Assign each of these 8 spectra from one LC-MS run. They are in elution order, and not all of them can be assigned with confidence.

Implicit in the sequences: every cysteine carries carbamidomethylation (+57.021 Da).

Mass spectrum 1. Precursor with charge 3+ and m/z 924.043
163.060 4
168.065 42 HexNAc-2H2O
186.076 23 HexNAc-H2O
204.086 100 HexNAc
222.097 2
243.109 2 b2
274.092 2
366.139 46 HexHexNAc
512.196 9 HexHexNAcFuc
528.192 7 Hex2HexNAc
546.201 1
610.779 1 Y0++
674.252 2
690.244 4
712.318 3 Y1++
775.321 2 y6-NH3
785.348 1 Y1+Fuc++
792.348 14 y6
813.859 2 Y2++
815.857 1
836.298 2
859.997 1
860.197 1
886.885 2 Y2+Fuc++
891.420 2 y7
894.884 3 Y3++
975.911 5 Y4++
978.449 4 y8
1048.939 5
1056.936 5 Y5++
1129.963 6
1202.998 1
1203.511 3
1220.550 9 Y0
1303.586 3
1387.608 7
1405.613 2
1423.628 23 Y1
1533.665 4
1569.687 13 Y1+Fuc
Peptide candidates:
#1 NQSVPLSCCR plus an N-glycan near 1550 Da; its composition is open: 0.90

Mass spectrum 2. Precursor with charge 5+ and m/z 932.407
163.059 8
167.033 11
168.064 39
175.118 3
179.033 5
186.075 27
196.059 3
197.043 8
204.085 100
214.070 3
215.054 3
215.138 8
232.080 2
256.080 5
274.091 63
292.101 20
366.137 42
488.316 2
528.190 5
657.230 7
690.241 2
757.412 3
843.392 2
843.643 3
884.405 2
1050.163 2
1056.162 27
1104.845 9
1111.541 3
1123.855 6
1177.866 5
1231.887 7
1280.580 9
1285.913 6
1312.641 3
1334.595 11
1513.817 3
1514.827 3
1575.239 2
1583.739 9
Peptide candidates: no confident match

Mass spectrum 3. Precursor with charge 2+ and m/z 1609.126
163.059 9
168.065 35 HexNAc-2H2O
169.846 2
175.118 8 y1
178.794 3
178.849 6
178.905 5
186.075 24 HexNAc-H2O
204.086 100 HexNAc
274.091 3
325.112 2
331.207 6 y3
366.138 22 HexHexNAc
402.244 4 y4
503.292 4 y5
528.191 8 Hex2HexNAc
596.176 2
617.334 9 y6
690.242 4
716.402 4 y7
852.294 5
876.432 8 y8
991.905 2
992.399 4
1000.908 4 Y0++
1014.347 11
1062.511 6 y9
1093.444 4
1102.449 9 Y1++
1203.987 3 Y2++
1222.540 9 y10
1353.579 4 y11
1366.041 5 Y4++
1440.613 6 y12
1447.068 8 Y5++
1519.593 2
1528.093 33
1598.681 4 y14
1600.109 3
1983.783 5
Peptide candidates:
#1 QCNGTSMCWCVNTAGVR carrying about 1216 Da of N-glycan of unsettled composition: 0.90

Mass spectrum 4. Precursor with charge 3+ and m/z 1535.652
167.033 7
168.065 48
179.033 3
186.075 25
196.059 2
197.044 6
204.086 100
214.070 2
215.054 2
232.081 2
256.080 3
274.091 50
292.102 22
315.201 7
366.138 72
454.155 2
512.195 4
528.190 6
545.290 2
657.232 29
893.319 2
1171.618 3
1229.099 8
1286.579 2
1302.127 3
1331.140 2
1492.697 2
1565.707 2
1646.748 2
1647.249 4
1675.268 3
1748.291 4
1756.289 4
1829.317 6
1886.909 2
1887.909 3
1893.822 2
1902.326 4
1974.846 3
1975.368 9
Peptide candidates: no peptide assigned

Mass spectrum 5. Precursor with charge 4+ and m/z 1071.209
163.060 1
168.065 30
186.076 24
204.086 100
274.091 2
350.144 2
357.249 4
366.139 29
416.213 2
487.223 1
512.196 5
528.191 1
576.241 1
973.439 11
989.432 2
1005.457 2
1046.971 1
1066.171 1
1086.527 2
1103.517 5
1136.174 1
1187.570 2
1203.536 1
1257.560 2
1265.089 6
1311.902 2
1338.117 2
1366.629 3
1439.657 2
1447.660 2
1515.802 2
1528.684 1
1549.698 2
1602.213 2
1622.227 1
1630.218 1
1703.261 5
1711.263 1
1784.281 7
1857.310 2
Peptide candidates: no confident match

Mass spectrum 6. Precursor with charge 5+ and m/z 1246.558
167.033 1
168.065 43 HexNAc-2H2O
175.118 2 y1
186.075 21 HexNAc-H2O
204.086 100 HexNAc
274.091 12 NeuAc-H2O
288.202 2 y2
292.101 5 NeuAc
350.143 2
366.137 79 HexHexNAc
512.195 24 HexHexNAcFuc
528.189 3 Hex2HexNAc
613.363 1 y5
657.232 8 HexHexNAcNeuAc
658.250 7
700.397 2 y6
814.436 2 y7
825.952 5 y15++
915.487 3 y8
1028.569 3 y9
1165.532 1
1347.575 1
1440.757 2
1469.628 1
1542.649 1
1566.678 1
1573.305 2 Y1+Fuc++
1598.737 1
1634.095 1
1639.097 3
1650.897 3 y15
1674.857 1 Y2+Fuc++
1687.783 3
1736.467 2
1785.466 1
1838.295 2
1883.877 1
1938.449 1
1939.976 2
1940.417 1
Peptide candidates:
#1 RSNYTPITNVPPEVTVLTNSPVELR with an N-glycan of about 3430 Da, composition not settled, taking the precursor as the M+2 isotope peak: 0.90

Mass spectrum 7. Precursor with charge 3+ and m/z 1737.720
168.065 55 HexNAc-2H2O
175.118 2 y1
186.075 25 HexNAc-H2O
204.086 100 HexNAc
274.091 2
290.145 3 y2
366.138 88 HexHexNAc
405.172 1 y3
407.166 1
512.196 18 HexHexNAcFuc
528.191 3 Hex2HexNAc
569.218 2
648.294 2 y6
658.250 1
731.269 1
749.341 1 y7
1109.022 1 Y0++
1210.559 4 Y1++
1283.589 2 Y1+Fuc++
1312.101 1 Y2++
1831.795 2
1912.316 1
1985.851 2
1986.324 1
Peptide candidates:
#1 SLGSGGSVSQLFSNFTGSVDDR carrying about 2994 Da of N-glycan of unsettled composition: 0.90

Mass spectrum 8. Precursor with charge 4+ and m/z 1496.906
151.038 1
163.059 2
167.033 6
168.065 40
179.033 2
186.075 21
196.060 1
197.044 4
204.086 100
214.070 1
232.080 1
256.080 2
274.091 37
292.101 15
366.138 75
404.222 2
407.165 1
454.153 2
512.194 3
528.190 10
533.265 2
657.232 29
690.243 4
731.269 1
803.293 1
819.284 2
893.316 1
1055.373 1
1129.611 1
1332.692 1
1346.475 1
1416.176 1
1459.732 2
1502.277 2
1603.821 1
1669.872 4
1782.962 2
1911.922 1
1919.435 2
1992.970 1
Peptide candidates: unassigned

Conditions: Tissue samples come in paired C and N pieces from nine donors (G2–G10), possibly cancer and adjacent normal tissue. Plasma and RB samples were processed in triplicate with additional pretreatment variants (SMSC, RPR). The sample was digested using trypsin. Method used for fragmentation: HCD.